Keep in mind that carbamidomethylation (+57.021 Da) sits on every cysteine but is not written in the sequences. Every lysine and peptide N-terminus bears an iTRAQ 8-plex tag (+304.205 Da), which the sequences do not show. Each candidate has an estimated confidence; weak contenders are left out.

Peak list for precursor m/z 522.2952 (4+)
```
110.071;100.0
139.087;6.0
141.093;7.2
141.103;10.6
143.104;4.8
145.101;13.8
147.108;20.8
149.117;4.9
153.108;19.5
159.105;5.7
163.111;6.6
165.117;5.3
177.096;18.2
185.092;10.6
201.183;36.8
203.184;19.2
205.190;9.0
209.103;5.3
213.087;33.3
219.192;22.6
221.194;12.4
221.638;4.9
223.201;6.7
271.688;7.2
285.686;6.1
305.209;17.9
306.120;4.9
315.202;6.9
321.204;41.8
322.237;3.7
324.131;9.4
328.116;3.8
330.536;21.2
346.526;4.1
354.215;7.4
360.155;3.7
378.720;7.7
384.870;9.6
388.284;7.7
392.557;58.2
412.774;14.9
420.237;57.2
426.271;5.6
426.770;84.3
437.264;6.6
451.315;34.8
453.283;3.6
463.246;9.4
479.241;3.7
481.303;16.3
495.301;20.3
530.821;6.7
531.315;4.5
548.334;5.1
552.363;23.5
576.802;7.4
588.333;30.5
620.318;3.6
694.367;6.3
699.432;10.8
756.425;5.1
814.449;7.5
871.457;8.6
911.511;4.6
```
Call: DKHADPDFTK
Confidence: confident
Close rivals: n/a
Elemental formula: C72[13C]21H148N23[15N]3O27
Theoretical neutral mass: 2085.1623 Da
Mass error: -5.1 ppm
Share of listed intensity explained: 58%
Backbone bonds with an ion: 9 of 9
Residues the ladder does not order: none
Fragment matches: y1 (451.315), y2 (552.363), y3 (699.432), y4 (814.449), y5 (911.511), b1 (420.237), b2^2+ (426.770), b3^2+ (495.301), b3^3+ (330.536), b4^2+ (530.821), b4^3+ (354.215), b5^2+ (588.333), b5^3+ (392.557), b7^2+ (694.367), b7^3+ (463.246), internal DP-CO (185.092), internal HA (209.103), internal DP (213.087), internal HAD (324.131), internal PDF (360.155), internal KHAD (756.425), H immonium (110.071), tag ion (305.209)

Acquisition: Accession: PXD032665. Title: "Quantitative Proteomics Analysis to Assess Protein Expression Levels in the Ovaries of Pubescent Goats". Species of origin: Capra hircus. Digestion protease: trypsin. Acquired on Q Exactive HF.